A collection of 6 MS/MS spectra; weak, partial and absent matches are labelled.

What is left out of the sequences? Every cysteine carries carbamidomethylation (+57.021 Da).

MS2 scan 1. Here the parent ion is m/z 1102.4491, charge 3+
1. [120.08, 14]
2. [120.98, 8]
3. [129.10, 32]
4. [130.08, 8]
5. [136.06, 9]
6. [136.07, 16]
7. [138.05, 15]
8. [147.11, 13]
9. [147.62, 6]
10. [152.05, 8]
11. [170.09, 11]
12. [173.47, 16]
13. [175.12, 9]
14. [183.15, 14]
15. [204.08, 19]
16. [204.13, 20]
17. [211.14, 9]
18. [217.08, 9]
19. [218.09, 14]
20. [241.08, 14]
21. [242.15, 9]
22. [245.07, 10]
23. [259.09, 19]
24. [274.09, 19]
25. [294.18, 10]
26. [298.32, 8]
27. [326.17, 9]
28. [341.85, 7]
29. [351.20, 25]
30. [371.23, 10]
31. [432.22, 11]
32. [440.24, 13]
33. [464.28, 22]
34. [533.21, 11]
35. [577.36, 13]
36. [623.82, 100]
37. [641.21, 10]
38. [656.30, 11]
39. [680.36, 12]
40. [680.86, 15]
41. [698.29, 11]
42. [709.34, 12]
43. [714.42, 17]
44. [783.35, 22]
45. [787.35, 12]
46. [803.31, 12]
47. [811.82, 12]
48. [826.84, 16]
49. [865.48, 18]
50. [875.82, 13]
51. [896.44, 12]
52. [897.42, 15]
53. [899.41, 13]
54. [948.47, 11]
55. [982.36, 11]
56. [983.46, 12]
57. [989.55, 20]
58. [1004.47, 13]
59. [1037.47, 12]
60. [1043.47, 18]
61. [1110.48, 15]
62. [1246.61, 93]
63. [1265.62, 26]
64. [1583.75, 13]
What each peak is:
147.11 y1+ +K
204.13 y2+ +G
351.20 y3+ +F
464.28 y4+ +L
577.36 y5+ +L
714.42 y6+ +H
989.55 y8+ +FQ
1246.61 y10+ +PC
623.82 y10++
680.36 y11++ +L
371.23 b3+ +KLE
1110.48 b9+
129.10 y1-H2O+
130.08 y1-NH3+
440.24 b4-H3PO4+
899.41 b8-H3PO4+
183.15 internal-LP-CO
211.14 internal-LP
217.08 internal-SE
241.08 internal-EE-H2O
245.07 internal-ED
259.09 internal-EE
533.21 internal-PCFQ
783.35 internal-PCFQHL
120.08 imm. F
680.86 y11++ M+1
Top hit: KLES[+79.9663]SEENLS[+79.9663]S[+79.9663]EDEELPCFQHLLFGK [low]; or KLESS[+79.9663]EENLS[+79.9663]S[+79.9663]EDEELPCFQHLLFGK [very low]
The doubt is over which residue is modified.
Protein: Breast cancer type 1 susceptibility protein (BRCA1, P38398)

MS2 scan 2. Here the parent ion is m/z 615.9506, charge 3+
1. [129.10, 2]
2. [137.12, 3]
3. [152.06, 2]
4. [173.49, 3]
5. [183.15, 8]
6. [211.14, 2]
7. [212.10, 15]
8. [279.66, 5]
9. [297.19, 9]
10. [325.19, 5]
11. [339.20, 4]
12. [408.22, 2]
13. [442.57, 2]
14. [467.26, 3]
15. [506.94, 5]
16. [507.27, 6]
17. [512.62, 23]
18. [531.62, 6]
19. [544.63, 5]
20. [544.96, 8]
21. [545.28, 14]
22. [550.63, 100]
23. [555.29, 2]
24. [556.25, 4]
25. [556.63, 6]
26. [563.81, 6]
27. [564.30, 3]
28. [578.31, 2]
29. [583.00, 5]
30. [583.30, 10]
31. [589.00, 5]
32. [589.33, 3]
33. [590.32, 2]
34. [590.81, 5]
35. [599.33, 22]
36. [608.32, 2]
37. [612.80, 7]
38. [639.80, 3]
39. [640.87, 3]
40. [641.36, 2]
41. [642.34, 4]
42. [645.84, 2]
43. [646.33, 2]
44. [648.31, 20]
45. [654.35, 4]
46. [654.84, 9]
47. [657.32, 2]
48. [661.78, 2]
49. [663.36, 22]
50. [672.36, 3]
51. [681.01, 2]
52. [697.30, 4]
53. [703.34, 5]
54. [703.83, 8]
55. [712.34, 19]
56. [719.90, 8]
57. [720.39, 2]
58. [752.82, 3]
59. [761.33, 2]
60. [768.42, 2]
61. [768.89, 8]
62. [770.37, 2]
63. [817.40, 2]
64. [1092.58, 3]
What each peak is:
661.78 y10++
697.30 y11++ +A
761.33 y12++ +Q
212.10 b3+ +GGP
325.19 b4+ +L
279.66 y5-H3PO4++
556.25 y9-H3PO4++
612.80 y10-H3PO4++
648.31 y11-H3PO4++
712.34 y12-H3PO4++
752.82 y12-NH3++
768.89 y13-H3PO4++
1092.58 b11-H3PO4+
297.19 a4+
583.30 p-H3PO4+++
339.20 internal-PLQ
Top hit: GGPLQALTRES[+79.9663]TRGS[+79.9663]R [low]; or GGPLQALTRES[+79.9663]T[+79.9663]RGSR [very low]; or GGPLQALT[+79.9663]RESTRGS[+79.9663]R [very low]; or GGPLQALT[+79.9663]REST[+79.9663]RGSR [very low]
The doubt is over which residue is modified.
Protein: Lamina-associated polypeptide 2, isoforms beta/gamma (TMPO, P42167)

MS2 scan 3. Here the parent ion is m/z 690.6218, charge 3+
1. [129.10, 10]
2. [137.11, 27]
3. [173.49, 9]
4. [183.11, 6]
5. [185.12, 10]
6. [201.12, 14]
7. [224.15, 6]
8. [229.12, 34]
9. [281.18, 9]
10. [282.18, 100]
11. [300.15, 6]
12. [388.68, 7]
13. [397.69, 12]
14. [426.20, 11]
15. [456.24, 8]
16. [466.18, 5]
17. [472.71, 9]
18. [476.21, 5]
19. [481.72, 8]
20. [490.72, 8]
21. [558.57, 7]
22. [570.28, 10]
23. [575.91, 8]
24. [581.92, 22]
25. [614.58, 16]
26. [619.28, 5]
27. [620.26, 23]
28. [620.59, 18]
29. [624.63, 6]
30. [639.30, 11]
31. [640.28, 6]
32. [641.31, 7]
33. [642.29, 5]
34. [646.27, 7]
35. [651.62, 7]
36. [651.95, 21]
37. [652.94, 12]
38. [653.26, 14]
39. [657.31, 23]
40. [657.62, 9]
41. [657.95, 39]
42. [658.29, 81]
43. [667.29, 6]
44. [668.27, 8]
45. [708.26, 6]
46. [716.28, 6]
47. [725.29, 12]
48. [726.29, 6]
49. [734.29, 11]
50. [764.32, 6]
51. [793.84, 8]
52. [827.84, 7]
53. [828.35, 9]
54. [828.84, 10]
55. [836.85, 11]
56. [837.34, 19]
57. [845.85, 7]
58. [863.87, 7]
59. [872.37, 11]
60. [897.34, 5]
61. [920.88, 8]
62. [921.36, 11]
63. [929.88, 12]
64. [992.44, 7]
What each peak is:
185.12 y1+ +R[+10.0083]
282.18 y2+ +P
456.24 y4+ +SS
570.28 y5+ +N
657.31 y6+ +S
397.69 y7++ +H
426.20 y8++ +G
490.72 y9++ +E
734.29 y13++
921.36 y16++ +AS[+79.9663]K[+8.0142]
614.58 y16+++
229.12 b2+ +ID
300.15 b3+ +A
639.30 y6-H2O+
388.68 y7-H2O++
481.72 y9-H2O++
668.27 y12-H2O++
725.29 y13-H2O++
793.84 y14-NH3++
836.85 y15-H3PO4++
929.88 y17-H3PO4++
845.85 b16-H3PO4++
201.12 a2+
657.95 p-H3PO4+++
658.29 p-H3PO4+++ M+1
837.34 y15-H3PO4++ M+1
Top hit: IDAS[+79.9663]K[+8.0142]NEEDEGHSNSSPR[+10.0083] [high]; or IDASK[+8.0142]NEEDEGHS[+79.9663]NSSPR[+10.0083] [very low]
The doubt is over which residue is modified.
Mods: phosphorylation on S4, a heavy SILAC label on K5 and a heavy SILAC label on R18
Protein: Heterogeneous nuclear ribonucleoprotein D0 (HNRNPD, Q14103)

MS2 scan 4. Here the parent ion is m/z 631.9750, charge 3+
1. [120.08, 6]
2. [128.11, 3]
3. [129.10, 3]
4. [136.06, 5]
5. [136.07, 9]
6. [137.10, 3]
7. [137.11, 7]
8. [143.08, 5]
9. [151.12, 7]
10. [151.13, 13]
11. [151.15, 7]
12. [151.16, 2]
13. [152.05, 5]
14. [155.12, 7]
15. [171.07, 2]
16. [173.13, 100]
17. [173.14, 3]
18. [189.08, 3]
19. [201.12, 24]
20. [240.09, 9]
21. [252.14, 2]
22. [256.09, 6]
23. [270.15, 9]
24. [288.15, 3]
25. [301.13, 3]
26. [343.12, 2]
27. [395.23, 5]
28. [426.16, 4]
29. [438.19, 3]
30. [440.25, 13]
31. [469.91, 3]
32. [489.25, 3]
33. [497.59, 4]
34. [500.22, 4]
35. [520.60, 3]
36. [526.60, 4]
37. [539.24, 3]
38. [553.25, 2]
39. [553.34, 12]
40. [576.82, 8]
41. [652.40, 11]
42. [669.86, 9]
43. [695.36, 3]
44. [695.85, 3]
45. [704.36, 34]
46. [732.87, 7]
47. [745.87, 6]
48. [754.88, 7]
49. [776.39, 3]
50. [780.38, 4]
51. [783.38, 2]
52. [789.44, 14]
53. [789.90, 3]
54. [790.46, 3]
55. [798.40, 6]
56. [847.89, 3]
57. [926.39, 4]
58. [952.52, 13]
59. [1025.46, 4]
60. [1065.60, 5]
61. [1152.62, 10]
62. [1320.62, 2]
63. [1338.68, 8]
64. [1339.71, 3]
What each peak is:
155.12 y1+ +K[+8.0142]
270.15 y2+ +D
440.25 y4+ +GL
553.34 y5+ +L
652.40 y6+ +V
395.23 y7++ +H
952.52 y8+ +Y
1065.60 y9+ +L
1152.62 y10+ +S
576.82 y10++
1338.68 y12+ +GE
669.86 y12++
201.12 b2+ +SL
288.15 b3+ +S
137.11 y1-H2O+
252.14 y2-H2O+
704.36 y13-H3PO4++
754.88 y14-H3PO4++
798.40 y15-H3PO4++
173.13 a2+
171.07 internal-ST-H2O
189.08 internal-ST
301.13 internal-YH
136.07 imm. Y
Top hit: SLSTS[+79.9663]GESLYHVLGLDK[+8.0142] [high]; or SLST[+79.9663]SGESLYHVLGLDK[+8.0142] [very low]
The doubt is over which residue is modified.
Mods: phosphorylation on S5 and a heavy SILAC label on K17
Protein: DnaJ homolog subfamily C member 5 (DNAJC5, Q9H3Z4)

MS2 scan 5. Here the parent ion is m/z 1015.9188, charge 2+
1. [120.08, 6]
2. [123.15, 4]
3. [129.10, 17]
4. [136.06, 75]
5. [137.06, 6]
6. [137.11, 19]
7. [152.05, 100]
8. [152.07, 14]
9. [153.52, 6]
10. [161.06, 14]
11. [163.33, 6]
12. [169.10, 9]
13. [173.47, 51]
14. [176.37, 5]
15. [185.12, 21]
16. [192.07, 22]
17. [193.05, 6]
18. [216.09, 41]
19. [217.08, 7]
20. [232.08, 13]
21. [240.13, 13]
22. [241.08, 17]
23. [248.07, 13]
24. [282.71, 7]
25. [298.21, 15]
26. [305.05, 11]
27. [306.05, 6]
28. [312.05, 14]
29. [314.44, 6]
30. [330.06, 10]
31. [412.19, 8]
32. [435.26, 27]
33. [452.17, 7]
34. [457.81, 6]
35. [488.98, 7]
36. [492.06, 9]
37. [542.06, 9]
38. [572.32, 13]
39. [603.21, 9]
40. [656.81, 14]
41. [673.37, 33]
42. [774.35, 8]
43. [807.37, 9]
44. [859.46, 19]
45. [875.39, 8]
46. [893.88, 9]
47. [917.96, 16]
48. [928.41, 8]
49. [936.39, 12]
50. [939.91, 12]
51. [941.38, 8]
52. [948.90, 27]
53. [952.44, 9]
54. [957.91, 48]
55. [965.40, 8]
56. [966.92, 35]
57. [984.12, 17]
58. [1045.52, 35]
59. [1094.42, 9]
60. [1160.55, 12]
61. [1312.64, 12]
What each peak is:
185.12 y1+ +R[+10.0083]
298.21 y2+ +I
435.26 y3+ +H
572.32 y4+ +H
673.37 y5+ +T
859.46 y7+ +SV
1045.52 y9+ +GE
1160.55 y10+ +D
603.21 b5+
241.08 b2-H2O+
966.92 p-H3PO4++
Top hit: EEQTDTS[+79.9663]DGESVTHHIR[+10.0083] [low]; or EEQTDT[+79.9663]SDGESVTHHIR[+10.0083] [very low]; or EEQT[+79.9663]DTSDGESVTHHIR[+10.0083] [very low]
The doubt is over which residue is modified.
Protein: Guanine nucleotide-binding protein-like 1 (GNL1, P36915)

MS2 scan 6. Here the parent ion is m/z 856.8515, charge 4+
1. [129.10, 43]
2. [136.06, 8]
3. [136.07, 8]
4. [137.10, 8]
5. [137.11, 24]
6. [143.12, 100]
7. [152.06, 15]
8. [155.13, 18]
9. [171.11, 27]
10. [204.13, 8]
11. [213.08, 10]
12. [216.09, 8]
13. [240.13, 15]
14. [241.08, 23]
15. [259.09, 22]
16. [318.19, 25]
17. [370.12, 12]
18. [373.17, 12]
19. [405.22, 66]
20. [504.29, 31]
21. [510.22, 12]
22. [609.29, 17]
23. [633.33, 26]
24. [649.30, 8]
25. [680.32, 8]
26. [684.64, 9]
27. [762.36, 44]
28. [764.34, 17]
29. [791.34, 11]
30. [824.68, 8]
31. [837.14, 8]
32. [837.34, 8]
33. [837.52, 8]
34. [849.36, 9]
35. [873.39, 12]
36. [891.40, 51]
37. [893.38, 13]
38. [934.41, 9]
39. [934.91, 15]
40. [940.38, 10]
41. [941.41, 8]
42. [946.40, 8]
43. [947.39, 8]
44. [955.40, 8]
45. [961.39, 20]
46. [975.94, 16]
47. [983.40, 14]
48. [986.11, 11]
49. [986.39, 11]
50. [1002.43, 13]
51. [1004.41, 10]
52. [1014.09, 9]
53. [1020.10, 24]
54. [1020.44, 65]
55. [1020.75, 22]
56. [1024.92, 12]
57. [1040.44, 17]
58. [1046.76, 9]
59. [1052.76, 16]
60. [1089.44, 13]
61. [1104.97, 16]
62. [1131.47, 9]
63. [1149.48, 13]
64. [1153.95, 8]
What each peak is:
155.13 y1+ +K[+8.0142]
318.19 y2+ +Y
405.22 y3+ +S
504.29 y4+ +V
633.33 y5+ +E
762.36 y6+ +E
891.40 y7+ +E
1149.48 y9+ +EE
171.11 b2+ +AV
373.17 b4+ +SD
609.29 b6+ +VH
983.40 b17++
137.11 y1-H2O+
873.39 y7-H2O+
1002.43 y8-H2O+
1131.47 y9-H2O+
240.13 b3-H2O+
934.41 b17-H3PO4++
1024.92 b18-H3PO4++
1089.44 b19-H3PO4++
143.12 a2+
241.08 internal-EE-H2O
259.09 internal-EE
136.07 imm. Y
934.91 b17-H3PO4++ M+1
Top hit: AVSDVHAVK[+8.0142]EDR[+10.0083]ENS[+79.9663]DDT[+79.9663]EEEEEEVSYK[+8.0142] [high]
Mods: a heavy SILAC label on K9, a heavy SILAC label on R12, phosphorylation on S15, phosphorylation on T18 and a heavy SILAC label on K28
Protein: Zinc finger protein 652 (ZNF652, Q9Y2D9)

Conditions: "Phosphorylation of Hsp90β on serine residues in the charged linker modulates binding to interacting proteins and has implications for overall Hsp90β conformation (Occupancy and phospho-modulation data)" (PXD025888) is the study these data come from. organism=Homo sapiens. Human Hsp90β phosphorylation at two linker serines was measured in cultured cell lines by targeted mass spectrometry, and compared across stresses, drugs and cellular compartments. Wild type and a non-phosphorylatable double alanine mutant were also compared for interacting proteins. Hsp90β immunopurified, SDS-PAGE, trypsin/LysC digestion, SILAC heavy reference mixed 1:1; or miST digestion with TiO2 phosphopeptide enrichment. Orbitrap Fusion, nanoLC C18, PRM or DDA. Recorded on Orbitrap Fusion.